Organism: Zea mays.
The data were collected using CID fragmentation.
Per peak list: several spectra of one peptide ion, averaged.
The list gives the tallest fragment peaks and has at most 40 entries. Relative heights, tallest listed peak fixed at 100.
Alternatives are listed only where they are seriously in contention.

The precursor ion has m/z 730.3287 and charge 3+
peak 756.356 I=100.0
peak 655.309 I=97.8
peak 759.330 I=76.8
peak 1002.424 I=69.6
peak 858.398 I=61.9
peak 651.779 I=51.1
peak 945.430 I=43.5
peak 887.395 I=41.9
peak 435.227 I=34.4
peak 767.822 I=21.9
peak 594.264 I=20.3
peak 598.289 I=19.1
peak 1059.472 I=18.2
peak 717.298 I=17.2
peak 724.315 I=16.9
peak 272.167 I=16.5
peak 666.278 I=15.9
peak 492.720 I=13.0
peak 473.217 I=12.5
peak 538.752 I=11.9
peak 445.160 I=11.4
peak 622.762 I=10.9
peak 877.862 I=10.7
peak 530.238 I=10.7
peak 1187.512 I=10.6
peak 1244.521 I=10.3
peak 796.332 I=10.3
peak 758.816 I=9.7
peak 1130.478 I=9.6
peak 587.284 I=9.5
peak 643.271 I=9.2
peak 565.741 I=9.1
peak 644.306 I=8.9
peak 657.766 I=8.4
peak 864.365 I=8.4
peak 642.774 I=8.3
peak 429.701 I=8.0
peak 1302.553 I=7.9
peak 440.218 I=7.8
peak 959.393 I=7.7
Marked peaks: 272.167 [y_2] | 435.227 [y_3] | 598.289 [y_4] | 655.309 [y_5] | 756.356 [y_6] | 887.395 [y_7] | 1130.478 [y_9] | 565.741 [y_9 2+] | 1244.521 [y_11] | 622.762 [y_11 2+] | 666.278 [y_12 2+] | 440.218 [b_4] | 587.284 [b_5] | 644.306 [b_6] | 759.330 [b_7] | 858.398 [b_8] | 429.701 [b_8 2+] | 945.430 [b_9] | 473.217 [b_9 2+] | 1059.472 [b_11] | 530.238 [b_11 2+] | 594.264 [b_12 2+] | 1302.553 [b_13] | 651.779 [b_13 2+] | 717.298 [b_14 2+] | 767.822 [b_15 2+] | 796.332 [b_16 2+] | 877.862 [b_17 2+] | 959.393 [b_18 2+] | 657.766 [y_12-NH3 2+] | 492.720 [b_10-H2O 2+] | 642.774 [b_13-H2O 2+] | 643.271 [b_13-NH3 2+] | 758.816 [b_15-H2O 2+] | 724.315 [precursor-H2O 3+]
Peptide call: ARPDFGDVSGGQDMTGYYPR
Confidence in the match: near certain
PTMs: none | Explained intensity: 88% | Backbone bonds with an ion: 14 of 19